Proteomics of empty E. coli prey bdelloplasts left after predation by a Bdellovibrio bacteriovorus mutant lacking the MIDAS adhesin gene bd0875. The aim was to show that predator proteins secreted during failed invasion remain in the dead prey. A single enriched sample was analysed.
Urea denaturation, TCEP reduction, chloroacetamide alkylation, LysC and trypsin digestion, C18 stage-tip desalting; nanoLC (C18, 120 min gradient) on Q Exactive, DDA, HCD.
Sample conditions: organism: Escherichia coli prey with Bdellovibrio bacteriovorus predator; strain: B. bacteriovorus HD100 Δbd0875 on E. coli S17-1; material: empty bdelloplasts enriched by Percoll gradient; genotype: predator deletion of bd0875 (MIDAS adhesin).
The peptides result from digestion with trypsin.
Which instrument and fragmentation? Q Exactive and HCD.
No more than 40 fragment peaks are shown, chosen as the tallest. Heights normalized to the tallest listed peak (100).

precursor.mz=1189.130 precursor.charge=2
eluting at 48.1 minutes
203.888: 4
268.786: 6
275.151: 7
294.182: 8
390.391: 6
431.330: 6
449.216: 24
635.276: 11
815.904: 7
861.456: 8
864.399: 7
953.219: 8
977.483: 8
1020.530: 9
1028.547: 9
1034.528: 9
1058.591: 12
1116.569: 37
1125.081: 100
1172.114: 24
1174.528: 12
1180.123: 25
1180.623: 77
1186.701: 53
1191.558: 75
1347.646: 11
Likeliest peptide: RYEGEIIQSDRPGENILLFK
Posterior probability: 0.90
Alternatives: none close
Modified residues: none; Chemical formula: C106H169N29O33; Theoretical neutral mass: 2376.2438 Da; Backbone bonds with an ion: 7 of 19; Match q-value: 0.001; Residues the ladder does not order: R1-E3, G4-E5, Q8-D10, P12-E14, N15-L18, F19-K20
Assigned peaks: [(294.18, "y2"), (1186.70, "y10"), (449.22, "b3"), (635.28, "b5"), (861.46, "b7"), (1191.56, "b10"), (1347.65, "b11"), (815.90, "b14++"), (1020.53, "y18-H2O++"), (1174.53, "b10-NH3"), (864.40, "b15-NH3++"), (977.48, "b17-NH3++"), (1180.12, "prec-H2O++"), (1180.62, "prec-NH3++")]